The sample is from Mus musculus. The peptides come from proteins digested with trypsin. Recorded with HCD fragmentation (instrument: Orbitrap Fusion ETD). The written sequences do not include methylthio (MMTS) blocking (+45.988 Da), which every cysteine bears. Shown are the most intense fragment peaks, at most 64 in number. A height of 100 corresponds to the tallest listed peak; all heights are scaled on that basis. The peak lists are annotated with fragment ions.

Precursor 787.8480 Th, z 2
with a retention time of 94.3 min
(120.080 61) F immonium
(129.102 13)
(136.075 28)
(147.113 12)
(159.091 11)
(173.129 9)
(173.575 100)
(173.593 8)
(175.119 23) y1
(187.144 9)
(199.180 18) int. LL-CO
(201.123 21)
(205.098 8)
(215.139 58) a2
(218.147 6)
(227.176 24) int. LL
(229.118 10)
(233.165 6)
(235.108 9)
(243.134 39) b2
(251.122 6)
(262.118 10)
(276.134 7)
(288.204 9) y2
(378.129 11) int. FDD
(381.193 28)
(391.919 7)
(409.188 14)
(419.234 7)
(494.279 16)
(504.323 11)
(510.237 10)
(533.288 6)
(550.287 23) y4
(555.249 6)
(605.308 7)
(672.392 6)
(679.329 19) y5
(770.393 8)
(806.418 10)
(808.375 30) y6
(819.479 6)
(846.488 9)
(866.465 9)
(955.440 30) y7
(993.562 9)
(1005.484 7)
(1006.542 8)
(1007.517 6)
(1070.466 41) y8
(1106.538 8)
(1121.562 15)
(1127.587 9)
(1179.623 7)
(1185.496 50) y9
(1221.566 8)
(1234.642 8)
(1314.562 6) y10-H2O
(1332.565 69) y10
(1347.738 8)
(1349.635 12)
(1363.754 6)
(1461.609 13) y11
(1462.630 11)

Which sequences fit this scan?
IEFDDFEECLLR 99%

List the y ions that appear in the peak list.
y1, y2, y4, y5, y6, y7, y8, y9, y10 and y11.

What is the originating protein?
NADH dehydrogenase [ubiquinone] iron-sulfur protein 5 (Ndufs5, Q99LY9), residues 58 to 69.